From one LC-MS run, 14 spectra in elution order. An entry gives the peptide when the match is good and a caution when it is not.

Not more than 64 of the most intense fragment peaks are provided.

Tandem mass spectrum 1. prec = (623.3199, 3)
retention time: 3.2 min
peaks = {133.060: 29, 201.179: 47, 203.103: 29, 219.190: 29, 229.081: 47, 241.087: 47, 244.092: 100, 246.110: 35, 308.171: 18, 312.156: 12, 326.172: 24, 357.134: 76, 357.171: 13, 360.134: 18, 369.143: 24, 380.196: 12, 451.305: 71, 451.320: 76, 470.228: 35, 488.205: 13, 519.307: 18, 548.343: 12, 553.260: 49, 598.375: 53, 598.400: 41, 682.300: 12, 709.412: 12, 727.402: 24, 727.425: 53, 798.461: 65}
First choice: [Acetyl]-ADQLTEEQIAEFK[iTRAQ8plex]
How sure: 0.99
Not ruled out: none in contention
Modified residues: acetylation on the N-terminus and an iTRAQ 8-plex tag on K13 | Cleavages seen: 7 of 12 | Order not fixed by the main ion series: A1-D2, T5-I9
Annotation: 451.320 [y1]; 598.375 [y2]; 727.425 [y3]; 798.461 [y4]; 229.081 [b2]; 357.134 [b3]; 470.228 [b4]; 709.412 [y3-H2O]; 553.260 [b5-H2O]; 682.300 [b6-H2O]; 244.092 [internal DQ]

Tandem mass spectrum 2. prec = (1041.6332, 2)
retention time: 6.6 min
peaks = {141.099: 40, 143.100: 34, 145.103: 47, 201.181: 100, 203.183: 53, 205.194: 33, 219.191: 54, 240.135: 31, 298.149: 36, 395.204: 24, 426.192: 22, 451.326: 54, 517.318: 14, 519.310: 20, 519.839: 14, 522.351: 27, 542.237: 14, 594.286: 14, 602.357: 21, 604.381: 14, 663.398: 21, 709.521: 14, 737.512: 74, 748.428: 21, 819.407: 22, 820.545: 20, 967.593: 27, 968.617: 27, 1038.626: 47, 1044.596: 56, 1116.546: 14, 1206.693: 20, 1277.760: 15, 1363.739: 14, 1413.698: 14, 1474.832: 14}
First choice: [iTRAQ8plex]-K[iTRAQ8plex]TEAPAAGPEAK[iTRAQ8plex]
How sure: 0.99
Not ruled out: none in contention
Modified residues: an iTRAQ 8-plex tag on the N-terminus, an iTRAQ 8-plex tag on K1 and an iTRAQ 8-plex tag on K12 | Cleavages seen: 6 of 11 | Order not fixed by the main ion series: T2-E3, P5-A7, G8-E10
Annotation: 451.326 [y1]; 522.351 [y2]; 1044.596 [y8]; 737.512 [b1]; 967.593 [b3]; 1038.626 [b4]; 1277.760 [b7]; 820.545 [b2-H2O]; 709.521 [a1]; 240.135 [internal APA]

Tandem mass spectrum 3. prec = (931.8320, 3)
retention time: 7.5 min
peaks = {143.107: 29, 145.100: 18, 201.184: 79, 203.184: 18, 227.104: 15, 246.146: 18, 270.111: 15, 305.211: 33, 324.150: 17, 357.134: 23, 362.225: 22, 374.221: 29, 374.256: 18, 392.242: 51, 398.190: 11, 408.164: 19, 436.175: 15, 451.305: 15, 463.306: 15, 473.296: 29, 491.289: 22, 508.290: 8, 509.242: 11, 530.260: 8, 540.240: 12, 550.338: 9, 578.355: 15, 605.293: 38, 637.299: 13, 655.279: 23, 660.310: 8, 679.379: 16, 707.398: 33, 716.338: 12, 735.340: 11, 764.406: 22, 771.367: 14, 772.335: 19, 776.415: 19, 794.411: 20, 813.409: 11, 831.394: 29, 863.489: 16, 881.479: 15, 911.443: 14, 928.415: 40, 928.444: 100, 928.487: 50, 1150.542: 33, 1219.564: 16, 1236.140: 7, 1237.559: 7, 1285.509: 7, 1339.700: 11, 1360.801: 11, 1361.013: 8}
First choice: [iTRAQ8plex]-SVSESSPGDSPVK[iTRAQ8plex]PPEGSSGAAR
How sure: 0.90
Not ruled out: none in contention
Modified residues: an iTRAQ 8-plex tag on the N-terminus and an iTRAQ 8-plex tag on K13 | Cleavages seen: 9 of 22 | Order not fixed by the main ion series: V2-S3, S6-D9, S10-K13, P15-E16, G17-S19, G20-R23
Annotation: 374.221 [y4]; 605.293 [y7]; 831.394 [y9]; 928.444 [y10]; 392.242 [b1]; 578.355 [b3]; 707.398 [b4]; 794.411 [b5]; 1150.542 [b9]; 530.260 [y6-H2O]; 716.338 [y8-H2O]; 473.296 [b2-H2O]; 776.415 [b5-H2O]; 1219.564 [b10-H2O]; 305.211 [cleaved tag]

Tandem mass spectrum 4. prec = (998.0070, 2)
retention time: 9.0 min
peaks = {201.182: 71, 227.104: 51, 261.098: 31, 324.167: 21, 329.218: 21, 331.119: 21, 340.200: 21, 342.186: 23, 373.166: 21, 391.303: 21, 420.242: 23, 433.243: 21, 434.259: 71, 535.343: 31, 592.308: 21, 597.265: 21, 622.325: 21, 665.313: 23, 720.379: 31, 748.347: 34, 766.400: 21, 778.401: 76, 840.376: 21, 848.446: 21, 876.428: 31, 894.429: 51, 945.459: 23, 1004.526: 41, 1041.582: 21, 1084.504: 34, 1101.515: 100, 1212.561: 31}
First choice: [iTRAQ8plex]-ETSGSQPPELC[Carbamidomethyl]SGVSR
How sure: 0.90
Not ruled out: none in contention
Modified residues: an iTRAQ 8-plex tag on the N-terminus and carbamidomethylation on C11 | Cleavages seen: 5 of 15 | Order not fixed by the main ion series: T2-S3, G4-S5, Q6-E9, C11-R16
Annotation: 665.313 [y6]; 778.401 [y7]; 434.259 [b1]; 622.325 [b3]; 766.400 [b5]; 1084.504 [y10-NH3]; 1212.561 [y11-NH3]; 876.428 [b6-H2O]

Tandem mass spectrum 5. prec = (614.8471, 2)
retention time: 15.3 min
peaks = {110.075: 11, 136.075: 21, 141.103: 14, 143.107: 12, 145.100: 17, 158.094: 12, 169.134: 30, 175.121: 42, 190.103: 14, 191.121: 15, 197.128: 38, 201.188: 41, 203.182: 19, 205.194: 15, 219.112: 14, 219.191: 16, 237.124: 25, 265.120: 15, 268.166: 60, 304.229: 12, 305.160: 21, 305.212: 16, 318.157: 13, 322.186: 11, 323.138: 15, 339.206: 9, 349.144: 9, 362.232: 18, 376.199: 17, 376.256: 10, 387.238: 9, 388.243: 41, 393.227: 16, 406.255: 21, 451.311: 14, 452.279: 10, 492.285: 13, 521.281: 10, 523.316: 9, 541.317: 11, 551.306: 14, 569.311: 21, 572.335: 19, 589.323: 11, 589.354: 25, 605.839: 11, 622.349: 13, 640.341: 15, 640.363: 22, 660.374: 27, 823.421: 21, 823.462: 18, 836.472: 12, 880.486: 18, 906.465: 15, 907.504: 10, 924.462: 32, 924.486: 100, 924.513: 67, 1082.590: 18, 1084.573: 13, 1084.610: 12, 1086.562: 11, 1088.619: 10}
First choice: [iTRAQ8plex]-TYAPVAFR
How sure: 0.99
Not ruled out: none in contention
Modified residues: an iTRAQ 8-plex tag on the N-terminus | Cleavages seen: 7 of 7 | Order not fixed by the main ion series: none
Annotation: 175.121 [y1]; 322.186 [y2]; 393.227 [y3]; 492.285 [y4]; 589.354 [y5]; 660.374 [y6]; 823.462 [y7]; 406.255 [b1]; 640.363 [b3]; 836.472 [b5]; 907.504 [b6]; 158.094 [y1-NH3]; 305.160 [y2-NH3]; 376.199 [y3-NH3]; 551.306 [b2-H2O]; 622.349 [b3-H2O]; 605.839 [precursor-H2O²⁺]; 268.166 [internal APV]; 136.075 [immonium Y]; 305.212 [cleaved tag]

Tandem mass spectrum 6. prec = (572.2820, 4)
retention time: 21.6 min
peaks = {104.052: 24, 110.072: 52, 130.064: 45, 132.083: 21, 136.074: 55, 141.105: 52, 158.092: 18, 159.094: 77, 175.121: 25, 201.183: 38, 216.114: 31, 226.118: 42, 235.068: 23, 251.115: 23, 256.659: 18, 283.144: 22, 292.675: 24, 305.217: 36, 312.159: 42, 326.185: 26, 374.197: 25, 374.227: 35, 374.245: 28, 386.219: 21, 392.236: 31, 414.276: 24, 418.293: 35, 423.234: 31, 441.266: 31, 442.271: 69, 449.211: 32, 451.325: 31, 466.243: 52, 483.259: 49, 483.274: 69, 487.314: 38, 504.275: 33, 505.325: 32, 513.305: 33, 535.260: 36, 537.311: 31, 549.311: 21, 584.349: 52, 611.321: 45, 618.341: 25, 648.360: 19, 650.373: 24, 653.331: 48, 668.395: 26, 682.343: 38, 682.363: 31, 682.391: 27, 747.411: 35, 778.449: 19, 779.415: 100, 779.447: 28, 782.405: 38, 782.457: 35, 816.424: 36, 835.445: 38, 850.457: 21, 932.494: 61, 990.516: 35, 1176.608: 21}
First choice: [iTRAQ8plex]-HAAYSVGWEMAPAGAPGPGR
How sure: 0.99
Not ruled out: none in contention
Modified residues: an iTRAQ 8-plex tag on the N-terminus | Cleavages seen: 14 of 19 | Order not fixed by the main ion series: S5-G7, G14-A15, G17-G19
Annotation: 175.121 [y1]; 386.219 [y4]; 483.274 [y5]; 611.321 [y7]; 682.363 [y8]; 779.415 [y9]; 850.457 [y10]; 442.271 [b1]; 513.305 [b2]; 584.349 [b3]; 292.675 [b3²⁺]; 747.411 [b4]; 990.516 [b7]; 1176.608 [b8]; 653.331 [b9²⁺]; 158.092 [y1-NH3]; 466.243 [y5-NH3]; 816.424 [b5-H2O]; 414.276 [a1]; 226.118 [internal PAG]; 104.052 [immonium M]; 110.072 [immonium H]; 136.074 [immonium Y]; 159.094 [immonium W]

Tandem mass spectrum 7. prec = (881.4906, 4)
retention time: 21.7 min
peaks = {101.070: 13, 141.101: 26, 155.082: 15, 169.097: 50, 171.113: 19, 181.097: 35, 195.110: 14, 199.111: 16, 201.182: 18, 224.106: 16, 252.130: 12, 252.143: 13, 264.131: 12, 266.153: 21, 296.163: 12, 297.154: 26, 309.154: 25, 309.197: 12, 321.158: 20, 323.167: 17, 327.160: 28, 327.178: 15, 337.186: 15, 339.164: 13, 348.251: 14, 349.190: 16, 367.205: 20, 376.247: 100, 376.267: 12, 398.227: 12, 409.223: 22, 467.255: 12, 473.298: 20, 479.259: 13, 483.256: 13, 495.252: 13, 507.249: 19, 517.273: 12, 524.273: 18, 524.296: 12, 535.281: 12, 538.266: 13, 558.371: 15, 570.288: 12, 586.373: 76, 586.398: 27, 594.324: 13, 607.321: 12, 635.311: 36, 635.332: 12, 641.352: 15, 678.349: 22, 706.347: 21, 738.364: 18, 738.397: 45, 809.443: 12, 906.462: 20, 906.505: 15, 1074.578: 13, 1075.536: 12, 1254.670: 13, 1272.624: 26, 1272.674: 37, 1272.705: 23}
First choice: [iTRAQ8plex]-APLPPSGPAQAPAPTPAPTQVPTPAPAPASGPGPR
How sure: 0.60
Not ruled out: none in contention
Annotation: 738.397 [y8]; 906.462 [y10]; 1074.578 [y12]; 1272.674 [y14]; 376.247 [b1]; 473.298 [b2]; 409.223 [y4-NH3]; 1254.670 [y14-H2O]; 348.251 [a1]; 297.154 [internal PAQ]; 309.154 [internal GPGP]; 337.186 [internal APAP]; 339.164 [internal PPSG]; 495.252 [internal PAPTQ]; 594.324 [internal PAPTQV]; 101.070 [immonium Q]

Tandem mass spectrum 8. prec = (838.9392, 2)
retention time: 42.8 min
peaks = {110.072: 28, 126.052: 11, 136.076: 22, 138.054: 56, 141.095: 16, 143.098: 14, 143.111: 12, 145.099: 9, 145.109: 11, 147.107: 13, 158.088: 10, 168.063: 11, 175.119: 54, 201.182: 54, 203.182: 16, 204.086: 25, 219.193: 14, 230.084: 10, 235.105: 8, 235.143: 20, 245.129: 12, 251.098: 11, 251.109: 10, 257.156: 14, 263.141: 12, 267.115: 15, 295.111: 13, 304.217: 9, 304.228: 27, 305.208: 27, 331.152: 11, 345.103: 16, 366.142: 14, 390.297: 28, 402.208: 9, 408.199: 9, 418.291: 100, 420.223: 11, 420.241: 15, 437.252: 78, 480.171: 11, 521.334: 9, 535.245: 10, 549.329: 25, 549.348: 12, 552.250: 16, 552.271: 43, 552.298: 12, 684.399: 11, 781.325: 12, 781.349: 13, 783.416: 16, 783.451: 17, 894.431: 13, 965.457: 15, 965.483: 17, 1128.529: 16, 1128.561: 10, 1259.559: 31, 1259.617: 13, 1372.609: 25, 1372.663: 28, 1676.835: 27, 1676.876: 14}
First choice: [iTRAQ8plex]-LMYAIGGDDYVR
How sure: 0.99
Not ruled out: none in contention
Modified residues: an iTRAQ 8-plex tag on the N-terminus | Cleavages seen: 8 of 11 | Order not fixed by the main ion series: G6-D8, Y10-V11
Annotation: 175.119 [y1]; 437.252 [y3]; 552.271 [y4]; 781.349 [y7]; 894.431 [y8]; 965.457 [y9]; 1128.529 [y10]; 1259.559 [y11]; 418.291 [b1]; 549.329 [b2]; 783.451 [b4]; 257.156 [y2-NH3]; 420.223 [y3-NH3]; 535.245 [y4-NH3]; 390.297 [a1]; 521.334 [a2]; 684.399 [a3]; 235.105 [internal YA]; 235.143 [internal YV-CO]; 263.141 [internal YV]; 267.115 [internal MY-CO]; 295.111 [internal MY]; 345.103 [internal GGDD]; 136.076 [immonium Y]

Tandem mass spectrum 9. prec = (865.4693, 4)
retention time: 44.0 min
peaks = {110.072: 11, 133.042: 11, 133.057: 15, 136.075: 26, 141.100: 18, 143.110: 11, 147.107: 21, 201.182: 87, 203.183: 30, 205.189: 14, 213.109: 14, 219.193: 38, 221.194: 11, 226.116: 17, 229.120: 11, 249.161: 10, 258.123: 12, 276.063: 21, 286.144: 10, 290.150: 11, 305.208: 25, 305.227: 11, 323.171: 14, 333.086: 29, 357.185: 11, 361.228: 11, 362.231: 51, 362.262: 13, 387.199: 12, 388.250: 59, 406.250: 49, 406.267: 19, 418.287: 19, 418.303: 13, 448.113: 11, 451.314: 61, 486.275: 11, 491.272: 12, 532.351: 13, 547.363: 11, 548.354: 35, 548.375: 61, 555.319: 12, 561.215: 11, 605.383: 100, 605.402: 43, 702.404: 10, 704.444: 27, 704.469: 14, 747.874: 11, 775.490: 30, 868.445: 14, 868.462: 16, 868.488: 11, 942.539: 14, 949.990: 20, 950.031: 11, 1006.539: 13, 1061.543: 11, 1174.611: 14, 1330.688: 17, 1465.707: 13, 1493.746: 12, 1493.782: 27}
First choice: [iTRAQ8plex]-TPPQRPAPQGC[Carbamidomethyl]LQYILDC[Carbamidomethyl]NGIAVGPK[iTRAQ8plex]
How sure: 0.85
Not ruled out: none in contention
Modified residues: an iTRAQ 8-plex tag on the N-terminus, carbamidomethylation on C11, carbamidomethylation on C18 and an iTRAQ 8-plex tag on K26 | Cleavages seen: 9 of 25 | Order not fixed by the main ion series: P2-Q13, L16-I21
Annotation: 451.314 [y1]; 548.375 [y2]; 605.383 [y3]; 704.469 [y4]; 775.490 [y5]; 388.250 [y5²⁺]; 406.267 [b1]; 868.462 [b13²⁺]; 949.990 [b14²⁺]; 1006.539 [b15²⁺]; 323.171 [internal PPQ]; 133.042 [immonium C(cam)]; 136.075 [immonium Y]

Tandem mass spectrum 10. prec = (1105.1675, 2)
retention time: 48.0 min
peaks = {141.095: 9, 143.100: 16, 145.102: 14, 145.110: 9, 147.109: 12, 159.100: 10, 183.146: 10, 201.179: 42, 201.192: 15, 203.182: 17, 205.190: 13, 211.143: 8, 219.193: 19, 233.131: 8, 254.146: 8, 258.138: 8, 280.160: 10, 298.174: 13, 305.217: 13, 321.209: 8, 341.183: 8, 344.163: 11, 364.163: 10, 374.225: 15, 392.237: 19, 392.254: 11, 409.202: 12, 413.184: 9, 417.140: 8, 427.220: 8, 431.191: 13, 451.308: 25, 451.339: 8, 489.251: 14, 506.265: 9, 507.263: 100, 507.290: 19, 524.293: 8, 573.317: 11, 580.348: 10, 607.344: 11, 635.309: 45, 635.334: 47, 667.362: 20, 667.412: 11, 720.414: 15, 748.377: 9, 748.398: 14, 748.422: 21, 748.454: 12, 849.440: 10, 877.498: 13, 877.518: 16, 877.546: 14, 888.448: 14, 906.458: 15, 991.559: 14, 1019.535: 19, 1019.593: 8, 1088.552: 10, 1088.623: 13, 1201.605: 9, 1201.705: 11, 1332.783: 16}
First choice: [iTRAQ8plex]-SDQLTGLSLLPLSEK[iTRAQ8plex]
How sure: 0.90
Not ruled out: none in contention
Modified residues: an iTRAQ 8-plex tag on the N-terminus and an iTRAQ 8-plex tag on K15 | Cleavages seen: 6 of 14 | Order not fixed by the main ion series: T5-L7, S8-L10, P11-K15
Annotation: 877.518 [y5]; 392.254 [b1]; 507.263 [b2]; 635.334 [b3]; 748.422 [b4]; 1019.593 [b7]; 1332.783 [b10]; 607.344 [a3]; 427.220 [internal PLSE]; 305.217 [cleaved tag]

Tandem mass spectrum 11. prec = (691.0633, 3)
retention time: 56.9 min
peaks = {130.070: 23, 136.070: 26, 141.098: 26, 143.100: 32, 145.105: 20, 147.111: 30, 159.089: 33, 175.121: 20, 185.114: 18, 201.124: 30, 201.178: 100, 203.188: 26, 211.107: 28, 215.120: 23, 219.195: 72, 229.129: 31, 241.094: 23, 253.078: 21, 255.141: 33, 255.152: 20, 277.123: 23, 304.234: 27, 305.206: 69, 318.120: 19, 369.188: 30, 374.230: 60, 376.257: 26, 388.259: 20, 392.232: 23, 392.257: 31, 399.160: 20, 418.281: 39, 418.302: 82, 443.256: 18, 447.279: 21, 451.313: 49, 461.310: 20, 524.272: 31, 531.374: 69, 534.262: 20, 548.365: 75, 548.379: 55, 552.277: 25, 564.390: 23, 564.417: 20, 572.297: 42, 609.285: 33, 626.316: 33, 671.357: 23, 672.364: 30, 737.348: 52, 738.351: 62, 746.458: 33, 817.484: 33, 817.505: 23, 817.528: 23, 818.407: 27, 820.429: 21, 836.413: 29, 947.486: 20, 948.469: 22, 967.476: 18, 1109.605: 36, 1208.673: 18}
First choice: [iTRAQ8plex]-LISQAYEVLSDPK[iTRAQ8plex]
How sure: 0.99
Not ruled out: none in contention
Modified residues: an iTRAQ 8-plex tag on the N-terminus and an iTRAQ 8-plex tag on K13 | Cleavages seen: 7 of 12 | Order not fixed by the main ion series: L1-I2, S3-Q4, Y6-E7, L9-D11
Annotation: 451.313 [y1]; 548.365 [y2]; 531.374 [b2]; 746.458 [b4]; 817.505 [b5]; 1109.605 [b7]; 1208.673 [b8]

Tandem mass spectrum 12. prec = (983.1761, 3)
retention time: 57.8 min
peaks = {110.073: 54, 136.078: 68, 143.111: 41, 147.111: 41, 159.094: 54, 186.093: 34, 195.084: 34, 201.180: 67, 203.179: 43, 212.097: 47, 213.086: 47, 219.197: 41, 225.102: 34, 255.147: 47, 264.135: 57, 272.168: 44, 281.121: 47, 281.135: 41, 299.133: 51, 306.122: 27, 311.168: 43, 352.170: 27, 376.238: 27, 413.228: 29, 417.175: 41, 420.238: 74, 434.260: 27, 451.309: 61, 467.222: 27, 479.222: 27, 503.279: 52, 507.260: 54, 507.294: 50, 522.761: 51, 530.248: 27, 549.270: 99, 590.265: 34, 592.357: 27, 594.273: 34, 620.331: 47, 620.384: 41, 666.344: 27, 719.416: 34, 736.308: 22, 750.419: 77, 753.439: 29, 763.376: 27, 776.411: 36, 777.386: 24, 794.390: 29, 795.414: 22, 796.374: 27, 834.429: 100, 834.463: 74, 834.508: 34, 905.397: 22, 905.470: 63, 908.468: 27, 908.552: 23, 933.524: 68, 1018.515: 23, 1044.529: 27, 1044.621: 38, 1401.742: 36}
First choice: [iTRAQ8plex]-DSLVDVPFPNSYQYIAAVDYNPR
How sure: 0.90
Not ruled out: none in contention
Modified residues: an iTRAQ 8-plex tag on the N-terminus | Cleavages seen: 9 of 22 | Order not fixed by the main ion series: L3-V4, P7-Y14, I15-A17, V18-D19, Y20-N21, P22-R23
Annotation: 272.168 [y2]; 549.270 [y4]; 763.376 [y6]; 1018.515 [y9]; 420.238 [b1]; 507.260 [b2]; 719.416 [b4]; 834.463 [b5]; 933.524 [b6]; 255.147 [y2-NH3]; 592.357 [a3]; 281.121 [internal PNS-H2O]; 299.133 [internal PNS]; 136.078 [immonium Y]

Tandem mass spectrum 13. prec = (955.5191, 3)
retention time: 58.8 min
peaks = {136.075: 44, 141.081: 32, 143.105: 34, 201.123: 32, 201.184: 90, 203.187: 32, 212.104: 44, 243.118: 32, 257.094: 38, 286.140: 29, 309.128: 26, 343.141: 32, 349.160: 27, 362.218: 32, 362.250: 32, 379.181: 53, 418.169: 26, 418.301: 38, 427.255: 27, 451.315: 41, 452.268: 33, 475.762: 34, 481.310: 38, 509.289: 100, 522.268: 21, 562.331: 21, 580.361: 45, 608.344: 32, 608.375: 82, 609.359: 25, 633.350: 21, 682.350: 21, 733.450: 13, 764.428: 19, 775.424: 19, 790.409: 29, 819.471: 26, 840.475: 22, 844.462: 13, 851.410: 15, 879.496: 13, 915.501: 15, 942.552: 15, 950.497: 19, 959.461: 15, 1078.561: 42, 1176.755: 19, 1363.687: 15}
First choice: [iTRAQ8plex]-GFVPNMQVEGVFYVNDALEK[iTRAQ8plex]
How sure: 0.90
Not ruled out: none in contention
Modified residues: an iTRAQ 8-plex tag on the N-terminus and an iTRAQ 8-plex tag on K20 | Cleavages seen: 9 of 19 | Order not fixed by the main ion series: G1-V3, P4-N5, E9-G10, V11-N15, D16-L18
Annotation: 451.315 [y1]; 580.361 [y2]; 879.496 [y5]; 844.462 [y12²⁺]; 608.375 [b3]; 819.471 [b5]; 950.497 [b6]; 1078.561 [b7]; 1363.687 [b10]; 481.310 [a2]; 286.140 [internal VEG]; 343.141 [internal PNM]; 136.075 [immonium Y]

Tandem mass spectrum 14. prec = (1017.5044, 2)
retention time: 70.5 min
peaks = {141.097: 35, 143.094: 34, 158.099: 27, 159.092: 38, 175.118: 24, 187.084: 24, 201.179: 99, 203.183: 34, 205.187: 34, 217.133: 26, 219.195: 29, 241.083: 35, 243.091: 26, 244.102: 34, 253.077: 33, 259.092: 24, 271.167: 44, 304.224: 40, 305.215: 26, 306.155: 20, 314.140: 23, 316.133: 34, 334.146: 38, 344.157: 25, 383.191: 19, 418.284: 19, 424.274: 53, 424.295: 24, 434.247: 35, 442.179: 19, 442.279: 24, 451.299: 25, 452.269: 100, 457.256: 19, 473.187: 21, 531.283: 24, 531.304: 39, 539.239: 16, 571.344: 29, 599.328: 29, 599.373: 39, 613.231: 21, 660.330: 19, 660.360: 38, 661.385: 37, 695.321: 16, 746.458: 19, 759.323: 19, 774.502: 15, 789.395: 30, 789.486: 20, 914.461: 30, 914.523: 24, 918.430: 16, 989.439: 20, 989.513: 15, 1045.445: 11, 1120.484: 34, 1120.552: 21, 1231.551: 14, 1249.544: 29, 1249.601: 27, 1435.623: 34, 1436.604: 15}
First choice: [iTRAQ8plex]-FFWEMAEEEGWIR
How sure: 0.99
Not ruled out: none in contention
Modified residues: an iTRAQ 8-plex tag on the N-terminus | Cleavages seen: 8 of 12 | Order not fixed by the main ion series: F1-F2, M5-A6, G10-I12
Annotation: 175.118 [y1]; 531.304 [y4]; 660.330 [y5]; 789.395 [y6]; 918.430 [y7]; 1120.484 [y9]; 1249.544 [y10]; 1435.623 [y11]; 914.461 [b4]; 457.256 [y3-NH3]; 1231.551 [y10-H2O]; 571.344 [a2]; 159.092 [immonium W]

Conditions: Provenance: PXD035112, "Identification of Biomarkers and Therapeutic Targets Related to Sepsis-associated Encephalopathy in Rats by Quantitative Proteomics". Organism of origin: Rattus norvegicus. Conditions of this sample: strain: Sprague-Dawley; material: whole brain tissue; time: 24 h after surgery; mixed groups: cecal ligation and puncture sepsis and sham surgery. Cleavage enzyme: trypsin. Note that the instrument was TripleTOF 5600.